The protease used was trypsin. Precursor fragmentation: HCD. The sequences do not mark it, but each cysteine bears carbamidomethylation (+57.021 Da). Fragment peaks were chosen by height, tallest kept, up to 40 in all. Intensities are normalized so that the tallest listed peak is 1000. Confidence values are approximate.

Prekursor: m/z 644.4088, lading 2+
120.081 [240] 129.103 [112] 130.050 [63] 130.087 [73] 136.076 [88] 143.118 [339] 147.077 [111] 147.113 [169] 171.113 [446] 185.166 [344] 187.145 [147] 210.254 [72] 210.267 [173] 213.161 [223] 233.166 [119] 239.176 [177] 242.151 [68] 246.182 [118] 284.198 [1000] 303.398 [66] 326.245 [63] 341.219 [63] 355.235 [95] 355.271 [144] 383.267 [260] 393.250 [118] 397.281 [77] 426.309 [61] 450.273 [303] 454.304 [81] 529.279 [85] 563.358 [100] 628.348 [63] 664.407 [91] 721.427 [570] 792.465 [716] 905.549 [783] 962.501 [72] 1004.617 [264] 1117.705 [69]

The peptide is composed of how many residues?
13 residues in total.

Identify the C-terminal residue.
Lysine, written K.

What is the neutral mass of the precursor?
1286.803 Da, where the mass equals 2 times (m/z − 1.00728).

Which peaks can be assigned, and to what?
m/z 147.113: y1
m/z 246.182: y2
m/z 393.250: y3
m/z 450.273: y4
m/z 563.358: y5
m/z 664.407: y6
m/z 721.427: y7
m/z 792.465: y8
m/z 905.549: y9
m/z 1004.617: y10
m/z 1117.705: y11
m/z 171.113: b2
m/z 284.198: b3
m/z 383.267: b4
m/z 129.103: y1-H2O
m/z 130.087: y1-NH3
m/z 143.118: a2
m/z 355.271: a4
m/z 185.166: internal-LV-CO
m/z 213.161: internal-LV
m/z 242.151: internal-LAG
m/z 326.245: internal-ILV
m/z 341.219: internal-VLAG
m/z 397.281: internal-LVLA
m/z 120.081: imm F

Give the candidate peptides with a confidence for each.
GILVLAGTIGFVK [confident, 99%]

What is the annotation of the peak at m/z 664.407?
m/z 664.407 is identified as y6, representing the last 6 residues (TIGFVK), charge 1+.

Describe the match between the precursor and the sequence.
m/z (calc) = 644.4054; error = +5.3 ppm.